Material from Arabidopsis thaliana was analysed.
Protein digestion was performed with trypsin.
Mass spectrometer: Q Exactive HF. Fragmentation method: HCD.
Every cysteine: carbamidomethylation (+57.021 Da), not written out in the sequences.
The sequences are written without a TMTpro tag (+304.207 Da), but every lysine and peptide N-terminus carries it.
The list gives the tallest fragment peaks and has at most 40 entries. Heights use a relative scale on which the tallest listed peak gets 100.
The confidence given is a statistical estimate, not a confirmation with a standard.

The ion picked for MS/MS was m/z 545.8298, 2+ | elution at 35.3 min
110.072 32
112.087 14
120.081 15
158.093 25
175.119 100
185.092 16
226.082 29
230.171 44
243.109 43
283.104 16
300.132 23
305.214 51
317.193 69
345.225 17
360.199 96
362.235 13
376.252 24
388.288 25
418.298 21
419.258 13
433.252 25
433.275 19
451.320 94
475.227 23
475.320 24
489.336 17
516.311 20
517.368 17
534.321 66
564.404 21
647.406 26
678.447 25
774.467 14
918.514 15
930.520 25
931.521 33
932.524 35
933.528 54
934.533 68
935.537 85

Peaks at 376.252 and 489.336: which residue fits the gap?
Gap: 113.084 | Match: leucine or isoleucine (L/I) | Residue mass: 113.084

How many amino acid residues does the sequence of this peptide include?
The peptide is 8 residues long.

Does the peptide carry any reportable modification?
None to report.

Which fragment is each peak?
175.119 y1
317.193 y3
376.252 b1
489.336 b2
774.467 b5
158.093 y1-NH3
112.087 immonium R-NH3
305.214 intact tag

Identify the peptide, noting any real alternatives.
{"ALVADAAR": 0.95}

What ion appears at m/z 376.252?
m/z 376.252 is due to b1, that is, the first residue (A), charge 1+.

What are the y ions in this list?
y1 and y3.